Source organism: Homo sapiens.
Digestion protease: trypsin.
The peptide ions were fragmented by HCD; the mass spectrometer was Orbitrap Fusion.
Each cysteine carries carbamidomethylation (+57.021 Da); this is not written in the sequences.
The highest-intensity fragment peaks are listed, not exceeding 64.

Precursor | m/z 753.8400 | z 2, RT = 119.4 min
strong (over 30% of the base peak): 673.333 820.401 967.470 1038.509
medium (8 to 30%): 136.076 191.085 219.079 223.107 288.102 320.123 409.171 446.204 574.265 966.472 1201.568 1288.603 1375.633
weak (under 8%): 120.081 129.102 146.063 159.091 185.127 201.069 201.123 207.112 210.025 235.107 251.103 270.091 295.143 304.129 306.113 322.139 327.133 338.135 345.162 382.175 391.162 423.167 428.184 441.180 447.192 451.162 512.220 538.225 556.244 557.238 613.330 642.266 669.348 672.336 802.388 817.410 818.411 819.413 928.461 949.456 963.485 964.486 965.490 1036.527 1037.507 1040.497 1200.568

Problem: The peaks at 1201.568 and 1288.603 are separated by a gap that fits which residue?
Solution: gap=87.035; residue=serine (S); residue mass=87.032

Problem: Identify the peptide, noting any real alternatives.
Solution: MSSYAFFVQTCR[Label:13C(6)15N(4)], secure, 99%

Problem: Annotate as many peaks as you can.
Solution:
967.470,y7
820.401,y6
1038.509,y8
673.333,y5
574.265,y4
1288.603,y10
288.102,b3-H2O
1201.568,y9
136.076,Imm-Y
1375.633,y11
446.204,y3
219.079,b2
223.107,internal SY-CO
191.085,a2
409.171,internal SSYA
320.123,internal SSY-H2O
251.103,internal SY
322.139,internal SYA
120.081,Imm-F
338.135,internal SSY
306.113,b3
185.127,y1
345.162,y2
304.129,internal SYA-H2O
235.107,internal YA
557.238,y4-NH3
201.069,b2-H2O
295.143,internal FF
382.175,internal YAF
207.112,internal YA-CO
802.388,y6-H2O
949.456,y7-H2O
451.162,b4-H2O

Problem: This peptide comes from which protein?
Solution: High mobility group protein B1 (HMGB1, P09429), residues 13 to 24; it is shared, with other genes numbering 2.

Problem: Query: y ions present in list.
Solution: y1, y2, y3, y4, y5, y6, y7, y8, y9, y10 and y11.

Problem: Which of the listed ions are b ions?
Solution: b2 and b3.